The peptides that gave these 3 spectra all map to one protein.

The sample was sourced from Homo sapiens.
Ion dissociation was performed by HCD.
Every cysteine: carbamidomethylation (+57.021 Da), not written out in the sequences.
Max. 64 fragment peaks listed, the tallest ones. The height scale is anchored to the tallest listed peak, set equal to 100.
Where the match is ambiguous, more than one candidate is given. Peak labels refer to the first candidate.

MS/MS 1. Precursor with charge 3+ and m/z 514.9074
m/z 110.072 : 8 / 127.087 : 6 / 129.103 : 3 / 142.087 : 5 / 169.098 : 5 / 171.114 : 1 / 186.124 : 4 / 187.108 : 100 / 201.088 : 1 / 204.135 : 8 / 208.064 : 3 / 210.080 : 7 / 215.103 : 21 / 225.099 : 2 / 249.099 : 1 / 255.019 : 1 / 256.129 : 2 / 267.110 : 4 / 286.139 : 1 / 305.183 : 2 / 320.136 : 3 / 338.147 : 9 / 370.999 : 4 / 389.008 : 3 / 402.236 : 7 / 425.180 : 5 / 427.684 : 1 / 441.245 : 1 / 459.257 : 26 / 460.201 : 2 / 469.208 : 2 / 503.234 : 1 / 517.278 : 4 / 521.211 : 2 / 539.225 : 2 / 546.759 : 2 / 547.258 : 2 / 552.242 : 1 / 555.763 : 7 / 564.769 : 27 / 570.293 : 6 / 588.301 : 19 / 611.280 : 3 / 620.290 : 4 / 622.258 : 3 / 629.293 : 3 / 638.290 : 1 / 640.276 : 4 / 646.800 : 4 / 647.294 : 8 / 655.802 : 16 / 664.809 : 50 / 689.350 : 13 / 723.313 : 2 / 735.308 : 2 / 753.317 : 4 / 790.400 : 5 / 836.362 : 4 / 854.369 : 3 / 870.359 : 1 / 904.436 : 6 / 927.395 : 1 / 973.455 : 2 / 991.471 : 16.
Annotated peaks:
- y2+, 204.135
- y3+, 305.183
- y4+, 402.236
- y5+, 459.257
- y6+, 588.301
- y7+, 689.350
- y8+, 790.400
- y9+, 904.436
- y10+, 991.471
- y11++, 564.769
- y12++, 629.293
- y13++, 664.809
- b2+, 215.103
- b3+, 286.139
- b5+, 552.242
- b7+, 753.317
- b8+, 854.369
- b8++, 427.684
- y1-H2O+, 129.103
- y2-H2O+, 186.124
- y5-H2O+, 441.245
- y6-H2O+, 570.293
- y10-H2O+, 973.455
- y11-H2O++, 555.763
- y12-H2O++, 620.290
- y13-H2O++, 655.802
- b7-H2O+, 735.308
- b8-H2O+, 836.362
- b9-H2O++, 469.208
- a2+, 187.108
- VA internal, 171.114
- AE internal, 201.088
- HS internal, 225.099
- EH-H2O internal, 249.099
- GPT internal, 256.129
- EH internal, 267.110
- AEH-H2O internal, 320.136
- AEH internal, 338.147
- AEHS internal, 425.180
- imm. H, 110.072
First choice: N(deam)VAEHSNTTEGPTGK 0.99

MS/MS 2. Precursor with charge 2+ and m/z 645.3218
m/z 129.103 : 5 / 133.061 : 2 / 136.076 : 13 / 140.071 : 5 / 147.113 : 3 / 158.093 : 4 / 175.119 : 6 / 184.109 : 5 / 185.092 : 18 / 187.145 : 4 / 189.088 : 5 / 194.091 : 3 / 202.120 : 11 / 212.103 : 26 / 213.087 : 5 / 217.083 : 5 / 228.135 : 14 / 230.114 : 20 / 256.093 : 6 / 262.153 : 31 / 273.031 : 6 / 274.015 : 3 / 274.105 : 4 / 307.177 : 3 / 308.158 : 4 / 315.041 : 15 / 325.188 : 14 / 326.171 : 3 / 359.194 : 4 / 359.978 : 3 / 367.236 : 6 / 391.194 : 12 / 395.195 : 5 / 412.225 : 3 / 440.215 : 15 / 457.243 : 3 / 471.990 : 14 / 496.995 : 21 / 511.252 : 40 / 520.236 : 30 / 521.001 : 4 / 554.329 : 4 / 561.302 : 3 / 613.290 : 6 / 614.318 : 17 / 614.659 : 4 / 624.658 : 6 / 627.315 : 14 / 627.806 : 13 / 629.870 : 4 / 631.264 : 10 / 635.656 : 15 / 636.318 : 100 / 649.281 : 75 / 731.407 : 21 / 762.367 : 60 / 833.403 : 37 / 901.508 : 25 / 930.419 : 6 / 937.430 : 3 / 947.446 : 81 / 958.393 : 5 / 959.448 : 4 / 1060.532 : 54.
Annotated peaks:
- y1+, 175.119
- y2+, 262.153
- y3+, 391.194
- y4+, 520.236
- y5+, 649.281
- y6+, 762.367
- y7+, 833.403
- y8+, 947.446
- y9+, 1060.532
- b2+, 230.114
- b4+, 457.243
- y1-NH3+, 158.093
- y5-H2O+, 631.264
- y8-NH3+, 930.419
- b2-H2O+, 212.103
- b2-NH3+, 213.087
- b3-H2O+, 325.188
- b3-NH3+, 326.171
- b4-NH3+, 440.215
- b5-NH3+, 511.252
- a2+, 202.120
- p-H2O++, 636.318
- ES-CO internal, 189.088
- ES internal, 217.083
- IN internal, 228.135
First choice: QTINALEEESR 0.99

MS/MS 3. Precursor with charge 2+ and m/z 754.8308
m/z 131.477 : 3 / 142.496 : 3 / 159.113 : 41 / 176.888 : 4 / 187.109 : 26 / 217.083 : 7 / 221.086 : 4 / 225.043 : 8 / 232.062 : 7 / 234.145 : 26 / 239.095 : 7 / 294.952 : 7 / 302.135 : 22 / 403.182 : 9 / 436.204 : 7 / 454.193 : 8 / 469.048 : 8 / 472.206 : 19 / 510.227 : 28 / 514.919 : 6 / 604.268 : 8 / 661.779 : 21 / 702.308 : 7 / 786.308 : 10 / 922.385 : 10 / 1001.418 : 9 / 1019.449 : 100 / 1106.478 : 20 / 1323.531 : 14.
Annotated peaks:
- y2+, 234.145
- y4+, 436.204
- y6+, 702.308
- y8+, 922.385
- y9+, 1019.449
- y9++, 510.227
- y10+, 1106.478
- y11++, 604.268
- y12++, 661.779
- b2+, 187.109
- b3+, 302.135
- b4+, 403.182
- b5-H2O+, 472.206
- a2+, 159.113
- DT internal, 217.083
First choice: SVDTSPGYHESDSK 0.99

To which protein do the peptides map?
TIR domain-containing adapter molecule 2 (TICAM2, Q86XR7).

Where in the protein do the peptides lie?
SVDTSPGYHESDSK (22-35), NVAEHSNTTEGPTGK (44-58), QTINALEEESR (190-200).

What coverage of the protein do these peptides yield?
40 of 235 residues; coverage 17%.